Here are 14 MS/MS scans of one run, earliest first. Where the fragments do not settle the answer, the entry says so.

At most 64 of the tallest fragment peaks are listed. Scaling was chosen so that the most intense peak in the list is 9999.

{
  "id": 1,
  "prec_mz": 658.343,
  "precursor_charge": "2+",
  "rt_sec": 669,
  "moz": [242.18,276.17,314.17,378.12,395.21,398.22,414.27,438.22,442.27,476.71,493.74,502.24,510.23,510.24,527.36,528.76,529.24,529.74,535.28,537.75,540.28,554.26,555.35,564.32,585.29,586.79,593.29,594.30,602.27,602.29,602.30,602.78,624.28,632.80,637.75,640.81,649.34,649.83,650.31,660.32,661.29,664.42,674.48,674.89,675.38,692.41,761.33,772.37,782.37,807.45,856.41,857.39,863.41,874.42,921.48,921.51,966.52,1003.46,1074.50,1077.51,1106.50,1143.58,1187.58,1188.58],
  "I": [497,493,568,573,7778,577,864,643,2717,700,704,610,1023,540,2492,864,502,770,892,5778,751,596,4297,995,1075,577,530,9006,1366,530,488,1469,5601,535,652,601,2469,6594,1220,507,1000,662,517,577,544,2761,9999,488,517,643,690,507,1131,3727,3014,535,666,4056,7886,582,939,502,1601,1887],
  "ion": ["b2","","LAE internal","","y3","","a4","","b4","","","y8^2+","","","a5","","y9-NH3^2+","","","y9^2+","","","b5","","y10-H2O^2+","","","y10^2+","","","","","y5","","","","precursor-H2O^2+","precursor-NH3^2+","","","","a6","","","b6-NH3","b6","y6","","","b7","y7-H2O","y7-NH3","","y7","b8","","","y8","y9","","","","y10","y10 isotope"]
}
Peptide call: KLAELHS(fo)NGYR, good, 90%
Theoretical neutral mass: 1314.6680 Da
Order not shown by the fragments: G9-R11

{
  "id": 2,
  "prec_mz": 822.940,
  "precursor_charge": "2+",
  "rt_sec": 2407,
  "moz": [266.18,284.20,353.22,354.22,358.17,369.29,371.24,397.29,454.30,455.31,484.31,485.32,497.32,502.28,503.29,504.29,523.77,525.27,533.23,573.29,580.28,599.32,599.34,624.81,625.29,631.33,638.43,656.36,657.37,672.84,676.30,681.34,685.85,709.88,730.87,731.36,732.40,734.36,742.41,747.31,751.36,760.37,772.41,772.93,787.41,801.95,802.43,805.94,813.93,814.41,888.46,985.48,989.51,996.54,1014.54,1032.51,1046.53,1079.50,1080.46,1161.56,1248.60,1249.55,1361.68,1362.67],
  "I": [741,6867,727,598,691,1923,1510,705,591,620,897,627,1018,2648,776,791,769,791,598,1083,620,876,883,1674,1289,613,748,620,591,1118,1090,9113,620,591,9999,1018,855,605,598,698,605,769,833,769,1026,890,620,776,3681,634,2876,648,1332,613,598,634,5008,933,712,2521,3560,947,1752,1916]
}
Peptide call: unidentified

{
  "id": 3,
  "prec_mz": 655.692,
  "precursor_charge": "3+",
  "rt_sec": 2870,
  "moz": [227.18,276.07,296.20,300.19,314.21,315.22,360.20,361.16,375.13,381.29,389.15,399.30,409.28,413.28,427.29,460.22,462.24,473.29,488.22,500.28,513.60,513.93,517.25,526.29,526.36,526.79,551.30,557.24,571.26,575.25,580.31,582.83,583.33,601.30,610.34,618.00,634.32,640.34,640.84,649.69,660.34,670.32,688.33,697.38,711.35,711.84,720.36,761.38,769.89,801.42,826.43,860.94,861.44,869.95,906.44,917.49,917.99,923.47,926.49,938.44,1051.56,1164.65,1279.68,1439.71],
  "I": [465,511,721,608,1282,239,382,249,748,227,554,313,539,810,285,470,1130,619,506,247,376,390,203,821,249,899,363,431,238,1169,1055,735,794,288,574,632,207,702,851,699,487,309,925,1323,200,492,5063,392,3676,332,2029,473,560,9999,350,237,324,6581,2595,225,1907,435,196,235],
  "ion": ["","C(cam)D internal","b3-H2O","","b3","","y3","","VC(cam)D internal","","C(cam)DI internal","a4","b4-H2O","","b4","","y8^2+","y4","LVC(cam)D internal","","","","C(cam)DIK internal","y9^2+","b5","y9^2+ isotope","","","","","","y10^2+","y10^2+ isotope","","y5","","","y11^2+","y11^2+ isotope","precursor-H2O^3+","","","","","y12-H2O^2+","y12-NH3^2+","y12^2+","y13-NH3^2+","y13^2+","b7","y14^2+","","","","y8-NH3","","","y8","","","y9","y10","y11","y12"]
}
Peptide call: VITLVC(cam)DIKP(ox)EAHINAR, tentative, 45% or VITLVC(cam)DIKPEAH(ox)INAR, speculative, 15% or other, tentative, 40%
Localization is not certain.

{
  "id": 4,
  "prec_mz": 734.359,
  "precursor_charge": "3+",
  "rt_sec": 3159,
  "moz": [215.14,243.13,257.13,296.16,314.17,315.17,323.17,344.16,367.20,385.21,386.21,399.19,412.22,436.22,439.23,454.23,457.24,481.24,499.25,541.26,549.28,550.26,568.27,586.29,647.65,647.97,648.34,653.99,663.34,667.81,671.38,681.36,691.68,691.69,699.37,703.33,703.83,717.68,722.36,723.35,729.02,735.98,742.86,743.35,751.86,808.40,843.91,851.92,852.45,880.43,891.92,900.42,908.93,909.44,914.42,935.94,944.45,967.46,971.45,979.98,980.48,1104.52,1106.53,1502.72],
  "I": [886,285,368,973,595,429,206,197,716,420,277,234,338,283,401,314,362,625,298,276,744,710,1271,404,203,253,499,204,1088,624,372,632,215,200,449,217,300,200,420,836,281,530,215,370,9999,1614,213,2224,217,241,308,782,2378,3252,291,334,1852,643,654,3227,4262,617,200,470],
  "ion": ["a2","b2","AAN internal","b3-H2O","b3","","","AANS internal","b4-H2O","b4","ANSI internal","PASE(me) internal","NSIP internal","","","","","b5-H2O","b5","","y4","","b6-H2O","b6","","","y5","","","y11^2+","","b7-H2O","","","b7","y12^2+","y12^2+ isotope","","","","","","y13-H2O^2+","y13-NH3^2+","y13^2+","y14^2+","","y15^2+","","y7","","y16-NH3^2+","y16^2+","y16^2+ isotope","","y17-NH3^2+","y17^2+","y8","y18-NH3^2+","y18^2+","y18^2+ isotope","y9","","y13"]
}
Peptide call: EIAANSIPASE(me)HSTMVSWTR, good, 85% or other, speculative, 15%
Theoretical neutral mass: 2200.0583 Da
Order not shown by the fragments: E1-I2, S10-E11, T14-M15, S17-R20

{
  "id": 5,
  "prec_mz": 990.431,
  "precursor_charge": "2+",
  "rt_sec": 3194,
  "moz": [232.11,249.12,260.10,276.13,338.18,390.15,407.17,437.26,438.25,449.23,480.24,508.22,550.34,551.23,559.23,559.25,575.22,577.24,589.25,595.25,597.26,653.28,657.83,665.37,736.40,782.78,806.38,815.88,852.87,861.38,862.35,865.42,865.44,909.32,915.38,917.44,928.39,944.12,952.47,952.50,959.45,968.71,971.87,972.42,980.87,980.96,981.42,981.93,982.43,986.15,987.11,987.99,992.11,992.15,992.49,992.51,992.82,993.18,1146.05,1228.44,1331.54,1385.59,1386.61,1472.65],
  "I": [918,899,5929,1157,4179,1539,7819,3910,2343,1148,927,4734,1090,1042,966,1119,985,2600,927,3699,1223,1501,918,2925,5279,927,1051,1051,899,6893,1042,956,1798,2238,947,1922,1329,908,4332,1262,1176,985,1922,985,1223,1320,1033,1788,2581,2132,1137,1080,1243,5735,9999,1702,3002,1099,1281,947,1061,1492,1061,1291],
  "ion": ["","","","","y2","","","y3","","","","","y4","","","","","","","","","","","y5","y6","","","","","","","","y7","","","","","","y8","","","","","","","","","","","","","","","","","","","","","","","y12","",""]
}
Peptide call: C(cam)AYTPGDC(cam)TSEADIVYR isolated at M+2, firm, 99%
Theoretical neutral mass: 1976.8244 Da
Order not shown by the fragments: C1-P5, G6-T9, Y16-R17

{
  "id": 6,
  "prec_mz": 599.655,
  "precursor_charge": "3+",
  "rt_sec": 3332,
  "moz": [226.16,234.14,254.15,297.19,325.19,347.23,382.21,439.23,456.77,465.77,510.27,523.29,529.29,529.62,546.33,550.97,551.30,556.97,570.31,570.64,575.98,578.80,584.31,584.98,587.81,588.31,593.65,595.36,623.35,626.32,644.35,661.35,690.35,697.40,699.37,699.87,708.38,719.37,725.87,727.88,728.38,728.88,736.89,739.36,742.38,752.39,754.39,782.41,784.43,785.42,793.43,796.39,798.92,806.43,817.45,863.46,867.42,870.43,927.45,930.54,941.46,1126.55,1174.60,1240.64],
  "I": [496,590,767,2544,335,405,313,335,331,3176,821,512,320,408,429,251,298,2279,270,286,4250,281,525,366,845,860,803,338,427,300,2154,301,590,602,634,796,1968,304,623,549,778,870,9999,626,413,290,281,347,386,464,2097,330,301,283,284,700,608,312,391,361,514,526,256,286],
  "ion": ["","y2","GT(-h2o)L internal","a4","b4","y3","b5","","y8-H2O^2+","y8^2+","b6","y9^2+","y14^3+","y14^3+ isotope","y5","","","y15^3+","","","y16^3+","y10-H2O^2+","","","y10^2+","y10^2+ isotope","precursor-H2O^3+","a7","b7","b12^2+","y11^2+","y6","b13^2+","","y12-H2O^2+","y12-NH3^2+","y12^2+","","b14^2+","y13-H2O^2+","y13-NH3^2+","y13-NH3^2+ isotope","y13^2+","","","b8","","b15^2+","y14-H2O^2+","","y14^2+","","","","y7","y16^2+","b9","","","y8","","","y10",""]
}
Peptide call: AGT(-h2o)LGQLEDLRDQALSK, good, 85% or other, speculative, 15%
Theoretical neutral mass: 1795.9428 Da
Order not shown by the fragments: S16-K17

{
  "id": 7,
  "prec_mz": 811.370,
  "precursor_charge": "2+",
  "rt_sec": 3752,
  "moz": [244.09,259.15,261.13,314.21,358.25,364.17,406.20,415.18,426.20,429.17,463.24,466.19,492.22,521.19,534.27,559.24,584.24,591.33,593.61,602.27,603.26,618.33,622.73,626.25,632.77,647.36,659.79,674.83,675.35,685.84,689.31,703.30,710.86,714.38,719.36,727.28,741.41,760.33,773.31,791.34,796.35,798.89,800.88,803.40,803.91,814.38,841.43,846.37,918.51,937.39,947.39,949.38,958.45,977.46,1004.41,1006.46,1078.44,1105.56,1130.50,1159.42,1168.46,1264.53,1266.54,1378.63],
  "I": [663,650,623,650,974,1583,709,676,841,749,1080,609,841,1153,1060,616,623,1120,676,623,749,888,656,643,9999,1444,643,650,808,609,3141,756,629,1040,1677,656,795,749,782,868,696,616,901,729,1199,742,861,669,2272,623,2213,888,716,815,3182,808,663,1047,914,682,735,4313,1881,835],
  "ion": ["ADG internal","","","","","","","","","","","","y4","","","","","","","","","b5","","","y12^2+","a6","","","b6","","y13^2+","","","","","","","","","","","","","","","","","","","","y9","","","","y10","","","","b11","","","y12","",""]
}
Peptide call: FPLP(ox)FGPADGDEGMR, tentative, 40% or other, tentative, 60%

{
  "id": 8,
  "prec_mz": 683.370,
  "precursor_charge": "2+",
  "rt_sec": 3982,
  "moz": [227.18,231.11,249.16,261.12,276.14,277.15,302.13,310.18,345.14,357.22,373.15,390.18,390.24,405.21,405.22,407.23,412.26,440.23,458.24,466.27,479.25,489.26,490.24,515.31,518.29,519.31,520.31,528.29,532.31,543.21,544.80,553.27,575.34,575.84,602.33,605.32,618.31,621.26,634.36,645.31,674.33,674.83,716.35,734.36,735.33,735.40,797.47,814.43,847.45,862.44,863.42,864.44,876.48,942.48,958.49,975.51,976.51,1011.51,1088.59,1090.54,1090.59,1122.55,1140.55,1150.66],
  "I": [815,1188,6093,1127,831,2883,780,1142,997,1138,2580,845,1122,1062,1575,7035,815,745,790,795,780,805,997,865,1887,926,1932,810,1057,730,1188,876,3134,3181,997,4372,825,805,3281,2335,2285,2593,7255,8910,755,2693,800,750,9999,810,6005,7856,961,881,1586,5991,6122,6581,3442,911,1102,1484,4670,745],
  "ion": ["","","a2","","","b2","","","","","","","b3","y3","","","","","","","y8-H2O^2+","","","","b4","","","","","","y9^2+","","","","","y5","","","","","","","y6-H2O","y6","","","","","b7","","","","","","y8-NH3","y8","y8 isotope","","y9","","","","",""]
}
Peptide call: LYLQIESLTER isolated at M+1, good, 90%
Theoretical neutral mass: 1363.7347 Da
Protein match: ATP-dependent RNA helicase PRP5/DDX46/KHDC4 KH domain-containing protein (XAT740_LOCUS14091, A0A814BDZ6)
Order not shown by the fragments: L1-Y2, T9-R11

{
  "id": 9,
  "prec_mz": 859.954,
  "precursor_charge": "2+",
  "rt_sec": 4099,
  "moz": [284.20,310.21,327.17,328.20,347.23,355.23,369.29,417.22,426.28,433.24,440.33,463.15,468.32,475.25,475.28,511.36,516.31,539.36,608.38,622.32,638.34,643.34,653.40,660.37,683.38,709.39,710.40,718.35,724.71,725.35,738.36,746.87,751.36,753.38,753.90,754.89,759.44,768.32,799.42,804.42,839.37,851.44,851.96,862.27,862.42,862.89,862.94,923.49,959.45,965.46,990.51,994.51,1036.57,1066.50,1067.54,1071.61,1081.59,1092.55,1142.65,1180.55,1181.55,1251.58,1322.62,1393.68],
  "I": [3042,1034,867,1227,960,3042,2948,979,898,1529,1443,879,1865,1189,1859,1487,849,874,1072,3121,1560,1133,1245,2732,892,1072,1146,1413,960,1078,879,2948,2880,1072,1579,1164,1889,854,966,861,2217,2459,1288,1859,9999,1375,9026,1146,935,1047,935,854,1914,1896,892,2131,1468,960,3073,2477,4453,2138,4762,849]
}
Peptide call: unidentified

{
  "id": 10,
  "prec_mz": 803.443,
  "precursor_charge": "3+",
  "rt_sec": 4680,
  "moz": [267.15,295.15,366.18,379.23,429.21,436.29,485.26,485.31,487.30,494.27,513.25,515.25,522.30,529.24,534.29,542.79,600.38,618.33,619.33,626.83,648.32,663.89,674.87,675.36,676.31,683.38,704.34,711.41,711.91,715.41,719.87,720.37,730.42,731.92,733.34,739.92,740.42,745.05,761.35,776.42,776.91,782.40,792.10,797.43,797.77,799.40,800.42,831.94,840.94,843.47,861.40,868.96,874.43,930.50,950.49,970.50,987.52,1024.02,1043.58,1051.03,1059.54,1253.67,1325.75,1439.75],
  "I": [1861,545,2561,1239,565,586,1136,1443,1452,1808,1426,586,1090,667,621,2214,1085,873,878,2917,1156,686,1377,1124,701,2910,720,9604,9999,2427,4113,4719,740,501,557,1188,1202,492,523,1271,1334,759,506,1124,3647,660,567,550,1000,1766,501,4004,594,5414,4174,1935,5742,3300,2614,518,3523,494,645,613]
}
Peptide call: none found

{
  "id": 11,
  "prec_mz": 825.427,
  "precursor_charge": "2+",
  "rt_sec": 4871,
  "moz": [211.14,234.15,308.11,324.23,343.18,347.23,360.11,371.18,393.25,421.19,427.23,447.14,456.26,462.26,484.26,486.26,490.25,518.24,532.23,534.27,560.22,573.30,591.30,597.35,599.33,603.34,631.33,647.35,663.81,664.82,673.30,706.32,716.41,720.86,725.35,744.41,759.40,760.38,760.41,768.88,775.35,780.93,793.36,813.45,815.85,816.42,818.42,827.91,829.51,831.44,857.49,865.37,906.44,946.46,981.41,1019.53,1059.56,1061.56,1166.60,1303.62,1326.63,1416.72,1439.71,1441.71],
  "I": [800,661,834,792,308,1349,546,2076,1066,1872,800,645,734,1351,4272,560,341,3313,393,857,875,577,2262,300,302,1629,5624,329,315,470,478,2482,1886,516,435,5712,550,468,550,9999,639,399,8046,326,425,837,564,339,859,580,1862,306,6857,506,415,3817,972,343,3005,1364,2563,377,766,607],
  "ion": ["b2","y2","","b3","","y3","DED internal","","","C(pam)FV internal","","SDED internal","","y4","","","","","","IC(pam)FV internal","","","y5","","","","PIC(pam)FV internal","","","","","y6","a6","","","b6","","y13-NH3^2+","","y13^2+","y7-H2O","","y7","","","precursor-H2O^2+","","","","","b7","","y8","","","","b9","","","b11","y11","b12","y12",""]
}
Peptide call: LPIC(pam)FVLSDEDISK, tentative, 55% or other, tentative, 45%

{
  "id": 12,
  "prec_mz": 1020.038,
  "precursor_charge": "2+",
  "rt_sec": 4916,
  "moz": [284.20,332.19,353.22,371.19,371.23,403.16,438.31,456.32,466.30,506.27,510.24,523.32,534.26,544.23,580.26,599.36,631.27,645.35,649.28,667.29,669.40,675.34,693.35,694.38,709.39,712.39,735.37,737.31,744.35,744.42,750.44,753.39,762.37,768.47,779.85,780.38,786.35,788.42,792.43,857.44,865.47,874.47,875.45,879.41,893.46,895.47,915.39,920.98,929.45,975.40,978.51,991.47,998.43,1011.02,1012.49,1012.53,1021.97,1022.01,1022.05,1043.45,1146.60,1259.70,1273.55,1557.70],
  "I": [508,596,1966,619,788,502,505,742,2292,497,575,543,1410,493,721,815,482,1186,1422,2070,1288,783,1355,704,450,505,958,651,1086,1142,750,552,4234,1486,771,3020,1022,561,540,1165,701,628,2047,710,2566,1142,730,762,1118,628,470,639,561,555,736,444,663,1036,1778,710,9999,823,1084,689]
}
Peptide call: unassigned

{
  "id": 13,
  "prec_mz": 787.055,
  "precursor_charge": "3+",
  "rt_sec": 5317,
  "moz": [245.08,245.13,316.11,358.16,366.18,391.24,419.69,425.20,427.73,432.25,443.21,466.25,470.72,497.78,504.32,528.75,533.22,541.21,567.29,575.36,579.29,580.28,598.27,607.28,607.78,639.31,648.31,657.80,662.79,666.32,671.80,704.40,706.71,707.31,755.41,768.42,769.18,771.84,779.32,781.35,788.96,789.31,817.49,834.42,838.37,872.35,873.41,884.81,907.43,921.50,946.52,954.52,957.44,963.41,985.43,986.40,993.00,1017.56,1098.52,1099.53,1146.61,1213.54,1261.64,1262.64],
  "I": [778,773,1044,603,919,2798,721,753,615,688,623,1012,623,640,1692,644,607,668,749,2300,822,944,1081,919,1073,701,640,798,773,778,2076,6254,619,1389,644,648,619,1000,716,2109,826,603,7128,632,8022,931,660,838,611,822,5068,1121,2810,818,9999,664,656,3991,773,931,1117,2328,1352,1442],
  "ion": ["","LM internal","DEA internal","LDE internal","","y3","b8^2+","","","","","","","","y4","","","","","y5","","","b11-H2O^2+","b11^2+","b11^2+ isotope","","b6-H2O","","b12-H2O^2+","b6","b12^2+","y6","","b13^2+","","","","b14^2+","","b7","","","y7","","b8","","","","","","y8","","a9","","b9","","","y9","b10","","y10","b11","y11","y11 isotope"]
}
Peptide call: LH(ox)DINGDGFLDEAEIEALMLK, tentative, 45% or other, tentative, 55%

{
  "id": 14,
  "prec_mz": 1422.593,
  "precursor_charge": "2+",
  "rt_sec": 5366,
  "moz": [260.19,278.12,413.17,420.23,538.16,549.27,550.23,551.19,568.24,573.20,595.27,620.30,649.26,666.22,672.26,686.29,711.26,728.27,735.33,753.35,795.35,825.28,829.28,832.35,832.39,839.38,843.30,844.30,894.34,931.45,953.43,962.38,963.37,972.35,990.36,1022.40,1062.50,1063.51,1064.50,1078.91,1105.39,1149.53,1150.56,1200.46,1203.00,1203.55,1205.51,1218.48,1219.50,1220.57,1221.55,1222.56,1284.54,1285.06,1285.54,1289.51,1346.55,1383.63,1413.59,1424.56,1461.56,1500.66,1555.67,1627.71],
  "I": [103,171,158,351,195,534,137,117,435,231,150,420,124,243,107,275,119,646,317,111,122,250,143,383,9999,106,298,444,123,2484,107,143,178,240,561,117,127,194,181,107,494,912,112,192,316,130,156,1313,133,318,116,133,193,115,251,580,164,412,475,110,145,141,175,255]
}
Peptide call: no reliable match

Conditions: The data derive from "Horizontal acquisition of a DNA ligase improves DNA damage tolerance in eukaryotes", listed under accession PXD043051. The specimen is from Adineta vaga. enzyme=trypsin. The peptides were measured on timsTOF Pro.